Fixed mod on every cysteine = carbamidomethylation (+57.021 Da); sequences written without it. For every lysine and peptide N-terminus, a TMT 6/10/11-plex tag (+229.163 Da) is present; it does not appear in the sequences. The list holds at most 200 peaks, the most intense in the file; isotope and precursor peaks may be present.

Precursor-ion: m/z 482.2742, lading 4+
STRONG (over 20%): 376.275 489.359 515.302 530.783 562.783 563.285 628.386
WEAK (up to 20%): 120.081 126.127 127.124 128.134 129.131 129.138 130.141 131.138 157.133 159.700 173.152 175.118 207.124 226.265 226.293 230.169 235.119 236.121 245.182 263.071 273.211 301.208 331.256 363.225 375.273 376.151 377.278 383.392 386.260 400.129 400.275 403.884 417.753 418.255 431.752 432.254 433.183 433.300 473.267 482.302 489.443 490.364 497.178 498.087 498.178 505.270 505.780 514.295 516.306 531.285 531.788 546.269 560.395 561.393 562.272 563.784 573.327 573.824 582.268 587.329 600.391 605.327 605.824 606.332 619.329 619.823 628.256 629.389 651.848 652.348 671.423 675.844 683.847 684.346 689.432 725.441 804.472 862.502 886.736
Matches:
1. AVDIPHM[+15.9949]DIEALK [0.99]
Modified residues: oxidation on M7; Chemical formula: C80[13C]8H146N18[15N]2O25S; Calculated mass: 1925.0698 Da; Error: -1.1 ppm; Share of listed intensity explained: 75%; Bonds covered: 12 of 12; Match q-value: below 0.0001; Species: Homo sapiens; Neutral mass: 1925.068 Da; Residues whose order the peaks leave open: none
Fragment assignments:
y1 376.275
b3 515.302
b4 628.386
b8++ 562.783
y2 489.359
b8++ isotope 563.285
reporter 128.134
whole tag 230.169
reporter 131.138
reporter 126.127
reporter 127.124
y1 isotope 377.278
y3 560.395
reporter 130.141
reporter 129.131
b6++ 431.752
b4 isotope 629.389
b3 isotope 516.306
PHM[+15.9949]D internal 497.178
PH internal 235.119
b8++ 2nd isotope 563.784
y2 isotope 490.364
b7++ 505.270
b6++ isotope 432.254
b10++ 683.847
b10++ isotope 684.346
b2 400.275
b5 725.441
b9++ 619.329
M[+15.9949]D internal 263.071
b6 862.502
y2++ 245.182
y3 isotope 561.393
y4 689.432
PH-CO internal 207.124
b1 301.208
a4 600.391
M[+15.9949]DI internal 376.151
HM[+15.9949]D internal 400.129
a1 273.211
reporter 129.138
y4-H2O 671.423
PH internal isotope 236.121
PHM[+15.9949]D internal isotope 498.178

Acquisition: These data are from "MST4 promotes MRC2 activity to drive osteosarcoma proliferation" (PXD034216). The sample was sourced from Homo sapiens. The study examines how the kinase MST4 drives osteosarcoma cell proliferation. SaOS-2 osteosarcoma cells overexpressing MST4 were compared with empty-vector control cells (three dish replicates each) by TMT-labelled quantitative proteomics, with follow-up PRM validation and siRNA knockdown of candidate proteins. The sample: strain: SaOS-2; material: osteosarcoma cells; tmt mix: MST4 overexpression and empty vector control, three replicates each. The protease used was trypsin. Acquired on Orbitrap Fusion with HCD.